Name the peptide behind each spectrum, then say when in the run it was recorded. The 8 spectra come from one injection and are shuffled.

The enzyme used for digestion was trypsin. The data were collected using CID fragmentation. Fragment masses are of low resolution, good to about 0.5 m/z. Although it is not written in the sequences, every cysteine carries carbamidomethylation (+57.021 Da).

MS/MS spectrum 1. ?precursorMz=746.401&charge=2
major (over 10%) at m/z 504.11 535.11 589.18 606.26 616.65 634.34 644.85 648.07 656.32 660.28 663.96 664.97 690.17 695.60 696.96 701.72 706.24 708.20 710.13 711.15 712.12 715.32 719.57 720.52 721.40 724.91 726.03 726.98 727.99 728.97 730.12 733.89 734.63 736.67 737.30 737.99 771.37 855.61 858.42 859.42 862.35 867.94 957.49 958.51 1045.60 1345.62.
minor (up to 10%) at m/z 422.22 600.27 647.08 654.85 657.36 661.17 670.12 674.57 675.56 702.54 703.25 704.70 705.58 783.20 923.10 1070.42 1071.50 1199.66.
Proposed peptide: YEEIVSDPLTVVK
Probability: 99%
Peak labels: y8 = 858.42 | y9 = 957.49 | parent-H2O 2+ = 737.30 | b4 = 535.11 | y8 isotope = 859.42 | y7 = 771.37 | y9 isotope = 958.51 | b5 = 634.34 | y6 = 656.32 | b6 = 721.40 | y12 2+ = 664.97 | b12 = 1345.62 | a5 = 606.26 | y11 2+ = 600.27 | b6-H2O = 703.25 | y11 = 1199.66 | b3 = 422.22
RT (min): 60.8

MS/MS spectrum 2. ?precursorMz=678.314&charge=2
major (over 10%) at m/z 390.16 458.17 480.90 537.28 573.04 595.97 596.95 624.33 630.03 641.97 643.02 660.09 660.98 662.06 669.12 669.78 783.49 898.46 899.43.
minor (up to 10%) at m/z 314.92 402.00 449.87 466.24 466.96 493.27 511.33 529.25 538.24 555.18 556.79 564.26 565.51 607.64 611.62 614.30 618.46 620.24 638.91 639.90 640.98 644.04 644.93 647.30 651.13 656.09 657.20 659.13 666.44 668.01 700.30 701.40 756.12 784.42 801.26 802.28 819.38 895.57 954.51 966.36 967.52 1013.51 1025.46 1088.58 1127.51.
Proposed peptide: LDNDPTYFSQR
Probability: 99%
Peak labels: y7 = 898.46 | parent-H2O 2+ = 669.12 | y4 = 537.28 | y7 isotope = 899.43 | b4 = 458.17 | y3 = 390.16 | y5 = 700.30 | b8 = 966.36 | b7 = 819.38 | y9 2+ = 564.26 | y9 = 1127.51 | b5 = 555.18 | a9 = 1025.46 | y8 = 1013.51 | b8 isotope = 967.52 | y5 isotope = 701.40
RT (min): 40.2

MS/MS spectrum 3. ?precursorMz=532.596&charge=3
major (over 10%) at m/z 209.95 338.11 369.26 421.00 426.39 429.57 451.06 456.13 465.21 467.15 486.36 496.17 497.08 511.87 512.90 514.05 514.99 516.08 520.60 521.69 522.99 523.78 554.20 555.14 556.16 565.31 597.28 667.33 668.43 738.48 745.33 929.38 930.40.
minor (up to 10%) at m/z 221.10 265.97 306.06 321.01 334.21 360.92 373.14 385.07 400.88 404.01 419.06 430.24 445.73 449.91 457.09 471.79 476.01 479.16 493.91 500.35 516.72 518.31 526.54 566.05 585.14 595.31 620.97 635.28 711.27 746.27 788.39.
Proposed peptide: ELCDQVLALSEYR
Probability: 99%
Peak labels: b9 2+ = 521.69 | y4 = 554.20 | b9-H2O 2+ = 512.90 | y3 = 467.15 | y5 = 667.33 | b8 2+ = 465.21 | b8-H2O 2+ = 456.13 | y2 = 338.11 | b7 2+ = 429.57 | y4 isotope = 555.14 | y7 2+ = 426.39 | b6 = 745.33 | b10 2+ = 565.31 | b8 = 929.38 | y5 isotope = 668.43 | y10 2+ = 597.28 | b8 isotope = 930.40 | y5 2+ = 334.21 | b12 2+ = 711.27 | b6 isotope = 746.27 | b3-H2O = 385.07 | b6 2+ = 373.14
RT (min): 67.1

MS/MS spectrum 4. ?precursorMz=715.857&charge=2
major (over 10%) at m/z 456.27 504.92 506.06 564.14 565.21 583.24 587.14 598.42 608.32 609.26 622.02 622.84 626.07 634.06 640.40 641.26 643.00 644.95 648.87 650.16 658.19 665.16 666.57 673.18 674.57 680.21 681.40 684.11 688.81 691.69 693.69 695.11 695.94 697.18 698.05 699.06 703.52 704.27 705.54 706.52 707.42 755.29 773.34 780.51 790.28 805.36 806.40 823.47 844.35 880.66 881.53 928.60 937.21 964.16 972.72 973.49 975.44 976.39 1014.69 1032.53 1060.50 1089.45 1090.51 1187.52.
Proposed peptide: AAAGAGGGLFAMPDPK
Probability: 99%
Peak labels: parent-H2O 2+ = 706.52 | y9 = 975.44 | y11 = 1089.45 | y15 2+ = 680.21 | y14 2+ = 644.95 | b14 = 1187.52 | y4 or b7 = 456.27 | y5 = 587.14 | y9 isotope = 976.39 | y6 = 658.19 | b11 = 844.35 | b9-H2O = 608.32 | y7 = 805.36 | y11 isotope = 1090.51 | b10 = 773.34 | y10 = 1032.53 | b10-H2O = 755.29
RT (min): 54.4

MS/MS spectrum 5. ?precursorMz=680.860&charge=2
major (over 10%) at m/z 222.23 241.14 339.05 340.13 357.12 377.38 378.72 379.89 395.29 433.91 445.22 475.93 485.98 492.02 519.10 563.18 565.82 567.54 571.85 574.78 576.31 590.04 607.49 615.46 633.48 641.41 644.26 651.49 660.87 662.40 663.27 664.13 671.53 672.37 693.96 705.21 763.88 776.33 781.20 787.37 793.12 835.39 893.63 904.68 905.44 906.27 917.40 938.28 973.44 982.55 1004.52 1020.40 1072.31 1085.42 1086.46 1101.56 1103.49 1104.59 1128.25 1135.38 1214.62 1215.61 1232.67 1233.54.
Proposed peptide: KEVVEAMEGQLK
Probability: 99%
Peak labels: y8 = 905.44 | y11 = 1232.67 | y9 = 1004.52 | parent-H2O 2+ = 671.53 | y7 = 776.33 | y4 = 445.22 | y11 isotope = 1233.54 | y10 = 1103.49 | y6 = 705.21 | b11 = 1214.62 | b2-NH3 = 241.14 | y8 isotope = 906.27 | b3-H2O = 339.05 | b7 = 787.37 | b11 isotope = 1215.61 | b10 = 1101.56 | b9 = 973.44 | b3 = 357.12
RT (min): 36.8

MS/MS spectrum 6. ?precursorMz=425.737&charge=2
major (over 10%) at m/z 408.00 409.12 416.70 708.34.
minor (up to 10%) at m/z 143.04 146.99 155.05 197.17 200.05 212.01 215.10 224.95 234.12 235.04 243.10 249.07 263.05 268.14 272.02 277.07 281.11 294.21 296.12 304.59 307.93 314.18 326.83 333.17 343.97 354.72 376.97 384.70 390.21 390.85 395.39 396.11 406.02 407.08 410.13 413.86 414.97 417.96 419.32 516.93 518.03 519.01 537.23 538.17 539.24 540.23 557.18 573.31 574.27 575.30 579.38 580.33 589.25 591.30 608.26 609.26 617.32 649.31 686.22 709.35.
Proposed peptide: AAEFVVSK
Probability: 98%
Peak labels: parent-H2O 2+ = 416.70 | y6 = 708.34 | y5 = 579.38 | y6 isotope = 709.35 | b2 = 143.04 | b4 = 419.32 | y3 = 333.17 | y5 isotope = 580.33
RT (min): 27.7

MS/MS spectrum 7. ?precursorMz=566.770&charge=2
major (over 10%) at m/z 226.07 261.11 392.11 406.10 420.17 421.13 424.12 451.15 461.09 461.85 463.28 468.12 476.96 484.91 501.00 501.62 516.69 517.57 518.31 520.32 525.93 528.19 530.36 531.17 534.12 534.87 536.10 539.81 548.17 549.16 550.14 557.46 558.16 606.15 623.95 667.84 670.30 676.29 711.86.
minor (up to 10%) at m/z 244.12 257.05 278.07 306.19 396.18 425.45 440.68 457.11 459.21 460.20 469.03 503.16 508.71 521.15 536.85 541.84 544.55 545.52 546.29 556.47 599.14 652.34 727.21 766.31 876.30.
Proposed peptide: GAGAAEAAAGSSGR
Probability: 99%
Peak labels: parent-H2O 2+ = 557.46 | y6 = 534.12 | y5 = 463.28 | y8 = 676.29 | b9 = 670.30 | b7 = 528.19 | y4 = 406.10 | b6 = 457.11 | b10 = 727.21 | b4 = 257.05 | b9-H2O = 652.34 | y10 = 876.30 | b8 = 599.14
RT (min): 15.9

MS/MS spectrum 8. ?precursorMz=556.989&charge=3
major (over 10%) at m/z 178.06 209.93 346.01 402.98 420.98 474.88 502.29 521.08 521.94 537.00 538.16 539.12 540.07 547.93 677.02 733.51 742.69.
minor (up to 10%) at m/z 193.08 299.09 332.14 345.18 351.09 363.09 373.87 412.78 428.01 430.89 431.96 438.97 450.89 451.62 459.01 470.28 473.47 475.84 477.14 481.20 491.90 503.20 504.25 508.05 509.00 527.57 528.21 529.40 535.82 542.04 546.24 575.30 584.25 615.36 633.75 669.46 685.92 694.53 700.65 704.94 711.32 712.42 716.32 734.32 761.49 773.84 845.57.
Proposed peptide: NAIELGLLETLVAAGGK
Probability: 99%
Peak labels: y5 = 402.98 | y15 2+ = 742.69 | b15 2+ or y15-H2O 2+ = 733.51 | y14-H2O 2+ = 677.02 | y6 = 502.29 | b13 2+ = 669.46 | b11 2+ = 584.25 | b14 2+ = 704.94 | y14 2+ = 685.92 | b3 = 299.09 | b7 = 711.32 | y7 = 615.36 | y4 = 332.14 | y9 = 845.57 | y8 = 716.32
RT (min): 88.3